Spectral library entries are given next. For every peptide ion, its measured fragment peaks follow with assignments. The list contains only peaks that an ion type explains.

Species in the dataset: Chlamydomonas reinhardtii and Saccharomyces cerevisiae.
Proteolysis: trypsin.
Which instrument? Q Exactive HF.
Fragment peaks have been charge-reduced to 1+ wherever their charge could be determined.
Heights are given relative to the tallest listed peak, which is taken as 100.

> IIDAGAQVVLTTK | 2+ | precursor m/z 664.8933
129.102[23] <y1-H2O+>
130.086[7] <y1-NH3+>
147.113[14] <y1+>
199.181[100] <a2+>
201.124[12] <internal ID-CO>
227.176[29] <b2+>
228.134[4] <internal QV>
229.121[12] <internal ID>
244.093[6] <internal DAG>
248.161[8] <y2+>
300.153[4] <internal IDA>
315.129[5] <internal DAGA>
342.202[22] <b3+>
349.209[9] <y3+>
462.291[14] <y4+>
561.361[11] <y5+>
660.426[8] <y6+>
788.492[5] <y7+>
859.517[4] <y8+>
916.546[14] <y9+>
987.586[10] <y10+>
1102.613[47] <y11+>
Confidence: almost certain